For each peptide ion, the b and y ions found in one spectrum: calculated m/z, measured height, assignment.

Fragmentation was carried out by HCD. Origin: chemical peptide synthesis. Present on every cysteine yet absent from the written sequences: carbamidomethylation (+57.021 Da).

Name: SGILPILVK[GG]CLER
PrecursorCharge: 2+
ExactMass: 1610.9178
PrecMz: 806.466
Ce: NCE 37
- 175.1190 = 8 <y1>
- 258.1448 = 33 <b3>
- 304.1616 = 3 <y2>
- 468.2816 = 2 <b5>
- 577.2762 = 7 <y4>
- 621.3553 = 6 <y9(2+)>
- 819.4141 = 19 <y5>
- 918.4825 = 21 <y6>
- 1031.5667 = 40 <y7>
- 1144.6506 = 12 <y8>
- 1241.7035 = 100 <y9>
- 1354.7875 = 5 <y10>

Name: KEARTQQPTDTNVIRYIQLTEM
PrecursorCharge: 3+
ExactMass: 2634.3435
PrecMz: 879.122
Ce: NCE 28
- 150.0583 = 27 <y1>
- 279.1009 = 17 <y2>
- 380.1486 = 27 <y3>
- 421.7276 = 13 <b7(2+)>
- 493.2327 = 10 <y4>
- 520.7778 = 10 <b9(2+)>
- 578.2913 = 40 <b10(2+)>
- 621.2913 = 10 <y5>
- 628.8151 = 10 <b11(2+)>
- 685.8366 = 17 <b12(2+)>
- 714.3893 = 7 <b6>
- 735.3708 = 23 <b13(2+)>
- 842.4479 = 23 <b7>
- 869.9634 = 23 <b15(2+)>
- 951.4951 = 13 <b16(2+)>
- 1008.0370 = 80 <b17(2+)>
- 1053.5398 = 10 <y8>
- 1072.0664 = 100 <b18(2+)>
- 1128.6084 = 97 <b19(2+)>
- 1179.1322 = 53 <b20(2+)>
- 1243.6536 = 33 <b21(2+)>

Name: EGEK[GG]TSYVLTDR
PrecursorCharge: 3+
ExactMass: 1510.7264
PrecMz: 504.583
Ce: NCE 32
- 175.1190 = 14 <y1>
- 187.0713 = 1 <b2>
- 252.6425 = 2 <y4(2+)>
- 290.1459 = 4 <y2>
- 391.1936 = 37 <y3>
- 504.2776 = 100 <y4>
- 558.2518 = 1 <b4>
- 603.3461 = 33 <y5>
- 659.2995 = 1 <b5>
- 746.3315 = 3 <b6>
- 766.4094 = 7 <y6>
- 853.4414 = 3 <y7>
- 909.3948 = 6 <b7>
- 1008.4633 = 1 <b8>

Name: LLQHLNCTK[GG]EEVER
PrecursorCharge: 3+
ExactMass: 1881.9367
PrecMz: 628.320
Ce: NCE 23
- 175.1190 = 14 <y1>
- 227.1754 = 25 <b2>
- 304.1616 = 13 <y2>
- 355.2340 = 9 <b3>
- 360.2136 = 2 <b6(2+)>
- 403.2299 = 20 <y3>
- 440.2289 = 9 <b7(2+)>
- 452.2302 = 23 <y6(2+)>
- 490.7527 = 5 <b8(2+)>
- 492.2929 = 10 <b4>
- 502.7540 = 16 <y7(2+)>
- 532.2725 = 39 <y4>
- 582.7693 = 25 <y8(2+)>
- 605.3770 = 15 <b5>
- 611.8217 = 45 <b9(2+)>
- 639.7908 = 26 <y9(2+)>
- 661.3151 = 100 <y5>
- 676.3430 = 24 <b10(2+)>
- 696.3328 = 15 <y10(2+)>
- 719.4199 = 17 <b6>
- 740.8643 = 11 <b11(2+)>
- 764.8622 = 60 <y11(2+)>
- 790.3985 = 10 <b12(2+)>
- 828.8915 = 58 <y12(2+)>
- 854.9198 = 8 <b13(2+)>
- 879.4506 = 10 <b7>
- 885.4336 = 29 <y13(2+)>
- 903.4531 = 26 <y6>
- 980.4982 = 11 <b8>
- 1004.5007 = 9 <y7>

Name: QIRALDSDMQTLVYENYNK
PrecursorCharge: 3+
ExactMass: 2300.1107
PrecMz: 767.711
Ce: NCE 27
- 147.1128 = 6 <y1>
- 261.1557 = 9 <y2>
- 398.2510 = 2 <b3>
- 424.2191 = 6 <y3>
- 450.2327 = 14 <b8(2+)>
- 515.7529 = 6 <b9(2+)>
- 538.2620 = 19 <y4>
- 572.2877 = 2 <y9(2+)>
- 579.7822 = 18 <b10(2+)>
- 582.3722 = 3 <b5>
- 630.3061 = 53 <b11(2+)>
- 667.3046 = 25 <y5>
- 686.8481 = 13 <b12(2+)>
- 697.3992 = 8 <b6>
- 736.3823 = 11 <b13(2+)>
- 784.4312 = 3 <b7>
- 830.3679 = 100 <y6>
- 882.4352 = 9 <b15(2+)>
- 899.4581 = 46 <b8>
- 929.4363 = 90 <y7>
- 1030.4987 = 34 <b9>
- 1042.5204 = 28 <y8>
- 1143.5681 = 29 <y9>
- 1158.5571 = 13 <b10>
- 1259.6049 = 8 <b11>
- 1271.6266 = 5 <y10>
- 1372.6890 = 2 <b12>

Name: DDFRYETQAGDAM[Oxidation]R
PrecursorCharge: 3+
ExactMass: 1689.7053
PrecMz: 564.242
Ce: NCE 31
- 175.1190 = 12 <y1>
- 197.0994 = 1 <y3(2+)>
- 231.0612 = 23 <b2>
- 254.6128 = 3 <y4(2+)>
- 283.1236 = 5 <y5(2+)>
- 318.6421 = 7 <y6(2+)>
- 322.1544 = 5 <y2>
- 349.1506 = 1 <b5(2+)>
- 382.6714 = 1 <y7(2+)>
- 393.1915 = 30 <y3>
- 413.6719 = 9 <b6(2+)>
- 433.1953 = 2 <y8(2+)>
- 464.1958 = 15 <b7(2+)>
- 508.2184 = 19 <y4>
- 528.2251 = 4 <b8(2+)>
- 534.2307 = 15 <b4>
- 563.7437 = 2 <b9(2+)>
- 565.2399 = 100 <y5>
- 636.2770 = 81 <y6>
- 657.2988 = 3 <y11(2+)>
- 697.2940 = 14 <b5>
- 730.8330 = 11 <y12(2+)>
- 764.3356 = 10 <y7>
- 826.3366 = 48 <b6>
- 865.3832 = 5 <y8>
- 927.3843 = 25 <b7>
- 1055.4429 = 14 <b8>

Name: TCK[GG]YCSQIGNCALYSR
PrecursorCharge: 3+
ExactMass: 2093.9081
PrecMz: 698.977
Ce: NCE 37
- 175.1190 = 21 <y1>
- 262.0856 = 14 <b2>
- 262.1510 = 14 <y2>
- 425.2143 = 30 <y3>
- 457.6784 = 2 <b6(2+)>
- 504.2235 = 12 <b3>
- 538.2984 = 27 <y4>
- 609.3355 = 36 <y5>
- 667.2868 = 9 <b4>
- 769.3661 = 31 <y6>
- 827.3174 = 4 <b5>
- 883.4091 = 23 <y7>
- 940.4305 = 100 <y8>
- 1042.4081 = 3 <b7>
- 1053.5146 = 27 <y9>
- 1268.6052 = 4 <y11>
- 1428.6359 = 3 <y12>

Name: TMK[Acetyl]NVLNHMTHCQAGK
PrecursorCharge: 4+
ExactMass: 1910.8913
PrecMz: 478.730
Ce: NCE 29
- 147.1128 = 14 <y1>
- 204.1343 = 20 <y2>
- 233.0954 = 22 <b2>
- 275.1714 = 16 <y3>
- 282.1339 = 4 <y5(2+)>
- 350.6634 = 11 <y6(2+)>
- 357.1604 = 13 <y9(3+)>
- 401.1872 = 10 <y7(2+)>
- 403.2010 = 12 <b3>
- 432.8694 = 9 <y11(3+)>
- 465.8922 = 4 <y12(3+)>
- 466.7075 = 19 <y8(2+)>
- 503.9065 = 14 <y13(3+)>
- 517.2439 = 15 <b4>
- 535.2369 = 47 <y9(2+)>
- 560.6083 = 100 <y14(3+)>
- 563.2606 = 37 <y5>
- 592.2584 = 54 <y10(2+)>
- 604.2885 = 27 <y15(3+)>
- 616.3123 = 17 <b5>
- 648.8004 = 75 <y11(2+)>
- 698.3347 = 53 <y12(2+)>
- 700.3195 = 15 <y6>
- 755.3561 = 67 <y13(2+)>
- 801.3672 = 33 <y7>
- 840.4089 = 14 <y14(2+)>
- 932.4077 = 20 <y8>
- 1069.4666 = 3 <y9>

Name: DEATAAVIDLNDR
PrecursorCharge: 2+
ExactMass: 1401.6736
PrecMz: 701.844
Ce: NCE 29
- 175.1190 = 15 <y1>
- 245.0768 = 57 <b2>
- 290.1459 = 2 <y2>
- 316.1139 = 37 <b3>
- 404.1888 = 8 <y3>
- 417.1616 = 15 <b4>
- 488.1987 = 10 <b5>
- 517.2729 = 29 <y4>
- 559.2358 = 22 <b6>
- 632.2998 = 40 <y5>
- 658.3043 = 12 <b7>
- 745.3839 = 100 <y6>
- 844.4523 = 80 <y7>
- 915.4894 = 85 <y8>
- 986.5266 = 60 <y9>
- 1087.5742 = 34 <y10>
- 1158.6113 = 13 <y11>

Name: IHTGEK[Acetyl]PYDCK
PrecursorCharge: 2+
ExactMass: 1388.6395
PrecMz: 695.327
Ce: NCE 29
- 147.1128 = 6 <y1>
- 251.1503 = 100 <b2>
- 307.1435 = 51 <y2>
- 352.1979 = 20 <b3>
- 422.1704 = 10 <y3>
- 538.2620 = 4 <b5>
- 570.2555 = 1 <y9(2+)>
- 585.2337 = 3 <y4>
- 638.7850 = 61 <y10(2+)>
- 682.2865 = 62 <y5>
- 708.3675 = 20 <b6>
- 852.3920 = 16 <y6>
- 968.4836 = 3 <b8>
- 981.4346 = 3 <y7>
- 1038.4561 = 36 <y8>
- 1083.5105 = 15 <b9>
- 1139.5038 = 91 <y9>
- 1243.5413 = 2 <b10>

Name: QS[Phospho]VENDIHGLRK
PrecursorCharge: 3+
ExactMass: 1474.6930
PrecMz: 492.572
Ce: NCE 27
- 147.1128 = 8 <y1>
- 305.6928 = 29 <y5(2+)>
- 362.2348 = 37 <y6(2+)>
- 416.2980 = 2 <y3>
- 419.7483 = 10 <y7(2+)>
- 473.3195 = 28 <y4>
- 476.7698 = 48 <y8(2+)>
- 541.2911 = 100 <y9(2+)>
- 590.8253 = 15 <y10(2+)>
- 610.3784 = 24 <y5>
- 665.3010 = 2 <b11(2+)>
- 674.3245 = 3 <y11(2+)>
- 753.2451 = 4 <b6>
- 838.4894 = 2 <y7>

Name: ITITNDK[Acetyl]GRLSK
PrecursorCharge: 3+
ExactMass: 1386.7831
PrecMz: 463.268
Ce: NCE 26
- 147.1128 = 3 <y1>
- 215.1390 = 25 <b2>
- 234.1448 = 2 <y2>
- 365.7321 = 2 <y6(2+)>
- 423.2456 = 2 <y7(2+)>
- 480.2671 = 13 <y8(2+)>
- 530.7909 = 55 <y9(2+)>
- 560.3515 = 5 <y5>
- 587.3329 = 100 <y10(2+)>
- 637.8568 = 91 <y11(2+)>
- 730.4570 = 6 <y6>
- 845.4839 = 4 <y7>
- 959.5269 = 6 <y8>
- 1060.5746 = 8 <y9>

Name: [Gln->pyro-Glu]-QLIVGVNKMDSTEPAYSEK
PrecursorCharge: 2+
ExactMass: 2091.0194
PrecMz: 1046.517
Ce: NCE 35
- 147.1128 = 22 <y1>
- 276.1554 = 15 <y2>
- 338.2074 = 61 <b3>
- 363.1874 = 54 <y3>
- 437.2758 = 45 <b4>
- 494.2973 = 63 <b5>
- 526.2507 = 33 <y4>
- 593.3657 = 8 <b6>
- 597.2878 = 8 <y5>
- 693.3163 = 4 <y12(2+)>
- 694.3406 = 100 <y6>
- 750.3378 = 4 <y13(2+)>
- 823.3832 = 8 <y7>
- 828.3827 = 4 <y15(2+)>
- 877.9169 = 4 <y16(2+)>
- 924.4309 = 7 <y8>
- 966.5441 = 6 <b9>
- 1011.4630 = 15 <y9>
- 1081.5710 = 7 <b10>
- 1126.4899 = 17 <y10>
- 1168.6030 = 2 <b11>
- 1257.5304 = 19 <y11>
- 1385.6254 = 7 <y12>
- 1398.6934 = 5 <b13>
- 1499.6682 = 12 <y13>
- 1566.7832 = 2 <b15>
- 1598.7367 = 2 <y14>
- 1655.7582 = 7 <y15>
- 1754.8265 = 2 <y16>

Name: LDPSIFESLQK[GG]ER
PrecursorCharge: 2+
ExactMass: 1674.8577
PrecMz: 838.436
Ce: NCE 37
- 175.1190 = 16 <y1>
- 229.1183 = 5 <b2>
- 304.1616 = 5 <y2>
- 413.2031 = 3 <b4>
- 526.2871 = 3 <b5>
- 546.2994 = 9 <y3>
- 575.7962 = 3 <y8(2+)>
- 674.3580 = 16 <y4>
- 787.4421 = 14 <y5>
- 874.4741 = 48 <y6>
- 1003.5167 = 47 <y7>
- 1150.5851 = 100 <y8>
- 1263.6692 = 21 <y9>
- 1350.7012 = 17 <y10>
- 1447.7540 = 6 <y11>